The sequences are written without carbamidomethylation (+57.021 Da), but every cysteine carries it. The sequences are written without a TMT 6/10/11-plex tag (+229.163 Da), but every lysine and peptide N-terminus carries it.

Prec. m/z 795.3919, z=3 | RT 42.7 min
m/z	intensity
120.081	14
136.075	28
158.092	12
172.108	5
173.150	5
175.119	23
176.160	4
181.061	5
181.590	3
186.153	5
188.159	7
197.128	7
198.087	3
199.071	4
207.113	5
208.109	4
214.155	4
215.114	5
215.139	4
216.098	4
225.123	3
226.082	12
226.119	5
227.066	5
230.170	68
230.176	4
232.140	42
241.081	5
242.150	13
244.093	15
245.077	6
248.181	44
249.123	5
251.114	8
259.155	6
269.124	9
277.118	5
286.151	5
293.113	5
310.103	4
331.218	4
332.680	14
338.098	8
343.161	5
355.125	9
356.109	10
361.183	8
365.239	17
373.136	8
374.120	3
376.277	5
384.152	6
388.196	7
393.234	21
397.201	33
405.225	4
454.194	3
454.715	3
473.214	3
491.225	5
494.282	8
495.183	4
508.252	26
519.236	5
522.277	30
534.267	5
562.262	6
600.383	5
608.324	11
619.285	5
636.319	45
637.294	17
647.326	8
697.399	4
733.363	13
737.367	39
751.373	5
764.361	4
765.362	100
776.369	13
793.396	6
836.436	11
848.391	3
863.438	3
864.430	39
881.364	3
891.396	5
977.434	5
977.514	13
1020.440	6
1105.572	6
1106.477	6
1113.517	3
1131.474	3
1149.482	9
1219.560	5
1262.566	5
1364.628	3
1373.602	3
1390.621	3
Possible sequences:
* YENEVLQLEEDERFEGR - 99%
Calculated mass: 2383.1495 Da
Explained intensity: 74%
Bonds covered: 15 of 16
Source protein: Sodium channel regulatory subunit beta-1 (Scn1b, Q00954)
Residues: 73-89
Fragment annotation:
- 175.119: y1
- 232.140: y2
- 361.183: y3
- 508.252: y4
- 332.680: y5^2
- 793.396: y6
- 397.201: y6^2
- 454.715: y7^2
- 519.236: y8^2
- 393.234: b1
- 522.277: b2
- 636.319: b3
- 765.362: b4
- 864.430: b5
- 977.514: b6
- 1105.572: b7
- 158.092: y1-NH3
- 215.114: y2-NH3
- 491.225: y4-NH3
- 647.326: y5-NH3
- 776.369: y6-NH3
- 388.196: y6-H2O^2
- 891.396: y7-NH3
- 1020.440: y8-NH3
- 1149.482: y9-NH3
- 1262.566: y10-NH3
- 1390.621: y11-NH3
- 365.239: a1
- 494.282: a2
- 608.324: a3
- 737.367: a4
- 836.436: a5
- 214.155: internal-LQ-CO
- 216.098: internal-EN-CO
- 226.082: internal-EN-H2O
- 227.066: internal-ED-H2O
- 242.150: internal-LQ
- 244.093: internal-EN
- 245.077: internal-ED
- 249.123: internal-FE-CO
- 277.118: internal-FE
- 286.151: internal-ER
- 343.161: internal-NEV
- 355.125: internal-ENE-H2O
- 356.109: internal-EED-H2O
- 373.136: internal-ENE
- 374.120: internal-EED
- 562.262: internal-ERFE
- 120.081: immonium F
- 136.075: immonium Y
- 230.170: cleaved tag

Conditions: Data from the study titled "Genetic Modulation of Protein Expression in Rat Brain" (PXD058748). Sampled organism(s): Rattus norvegicus. Digestion enzyme: trypsin. For these measurements the instrument was Orbitrap Fusion and fragmentation was done by HCD.